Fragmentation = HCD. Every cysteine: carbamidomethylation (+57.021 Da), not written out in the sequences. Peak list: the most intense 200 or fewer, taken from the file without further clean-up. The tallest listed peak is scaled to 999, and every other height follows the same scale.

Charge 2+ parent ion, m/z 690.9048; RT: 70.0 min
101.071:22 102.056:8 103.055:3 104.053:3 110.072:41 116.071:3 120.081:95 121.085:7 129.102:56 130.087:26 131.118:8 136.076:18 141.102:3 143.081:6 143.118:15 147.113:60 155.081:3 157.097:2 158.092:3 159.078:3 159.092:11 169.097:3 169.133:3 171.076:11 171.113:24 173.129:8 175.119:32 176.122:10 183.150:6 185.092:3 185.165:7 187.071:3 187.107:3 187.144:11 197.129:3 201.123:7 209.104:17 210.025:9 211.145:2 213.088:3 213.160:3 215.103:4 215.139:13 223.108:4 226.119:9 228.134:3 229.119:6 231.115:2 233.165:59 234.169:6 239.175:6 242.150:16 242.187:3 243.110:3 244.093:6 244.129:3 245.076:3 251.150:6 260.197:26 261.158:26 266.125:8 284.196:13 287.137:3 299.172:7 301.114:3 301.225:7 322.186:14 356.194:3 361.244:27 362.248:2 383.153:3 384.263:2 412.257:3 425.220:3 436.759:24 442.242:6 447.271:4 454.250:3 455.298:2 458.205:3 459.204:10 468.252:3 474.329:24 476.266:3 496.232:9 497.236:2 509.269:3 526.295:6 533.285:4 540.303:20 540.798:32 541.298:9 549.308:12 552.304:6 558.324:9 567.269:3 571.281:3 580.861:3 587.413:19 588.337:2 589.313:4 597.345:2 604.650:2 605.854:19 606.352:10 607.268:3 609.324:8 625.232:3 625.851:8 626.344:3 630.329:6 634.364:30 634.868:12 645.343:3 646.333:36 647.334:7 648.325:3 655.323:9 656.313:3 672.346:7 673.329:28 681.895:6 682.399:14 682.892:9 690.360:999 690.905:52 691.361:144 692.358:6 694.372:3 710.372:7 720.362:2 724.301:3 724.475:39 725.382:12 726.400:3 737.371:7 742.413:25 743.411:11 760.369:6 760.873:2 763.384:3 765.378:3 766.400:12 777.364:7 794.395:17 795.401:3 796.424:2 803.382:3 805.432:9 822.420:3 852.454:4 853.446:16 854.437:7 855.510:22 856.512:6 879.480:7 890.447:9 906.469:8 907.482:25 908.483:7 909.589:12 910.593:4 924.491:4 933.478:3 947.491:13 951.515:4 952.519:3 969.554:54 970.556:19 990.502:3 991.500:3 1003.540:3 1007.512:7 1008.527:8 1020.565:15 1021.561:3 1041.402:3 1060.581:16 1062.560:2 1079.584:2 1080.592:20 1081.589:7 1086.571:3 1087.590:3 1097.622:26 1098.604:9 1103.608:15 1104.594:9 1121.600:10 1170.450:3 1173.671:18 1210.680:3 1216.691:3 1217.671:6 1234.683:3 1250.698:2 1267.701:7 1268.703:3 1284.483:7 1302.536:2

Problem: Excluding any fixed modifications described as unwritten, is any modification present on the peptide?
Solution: No.

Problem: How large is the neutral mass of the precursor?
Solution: It is 1379.795 Da, since (m/z − 1.00728) × 2 gives that value.

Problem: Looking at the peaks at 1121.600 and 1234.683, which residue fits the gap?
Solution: Delta = 113.083; match: leucine or isoleucine (L/I) (residue mass 113.084).

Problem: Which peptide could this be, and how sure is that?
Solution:
- LGLQNMHLLTLK | almost certain

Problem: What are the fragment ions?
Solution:
mz,ion
147.113,y1
260.197,y2
361.244,y3
474.329,y4
587.413,y5
724.475,y6
855.510,y7
969.554,y8
1097.622,y9
549.308,y9++
605.854,y10++
634.364,y11++
171.113,b2
284.196,b3
412.257,b4
526.295,b5
794.395,b7
907.482,b8
454.250,b8++
1020.565,b9
1121.600,b10
1234.683,b11
129.102,y1-H2O
130.087,y1-NH3
242.187,y2-H2O
1080.592,y9-NH3
540.303,y9-H2O++
540.798,y9-NH3++
597.345,y10-NH3++
1250.698,y11-NH3
625.851,y11-NH3++
509.269,b5-NH3
777.364,b7-NH3
890.447,b8-NH3
1003.540,b9-NH3
1103.608,b10-H2O
1104.594,b10-NH3
552.304,b10-H2O++
1216.691,b11-H2O
1217.671,b11-NH3
143.118,a2
384.263,a4
766.400,a7
879.480,a8
681.895,p-H2O++
682.399,p-NH3++
690.905,p++
187.144,internal LT-CO
197.129,internal LT-H2O
215.139,internal LT
242.150,internal LQ
243.110,internal QN
251.150,internal HL
299.172,internal GLQ
356.194,internal LQN
496.232,internal NMHL
101.071,Imm-Q
104.053,Imm-M
110.072,Imm-H
362.248,y3 13C
497.236,internal NMHL 13C
541.298,y9-NH3++ 13C
606.352,y10++ 13C
634.868,y11++ 13C
795.401,b7 13C
856.512,y7 13C
908.483,b8 13C
970.556,y8 13C
1021.561,b9 13C
1081.589,y9-NH3 13C

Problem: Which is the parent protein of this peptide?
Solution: Microfibril-associated glycoprotein 4 (MFAP4, P55083), residues 112 to 123.

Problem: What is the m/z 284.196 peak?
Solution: m/z: 284.196 | Ion: b3 | Description: the first 3 residues (LGL), charge 1+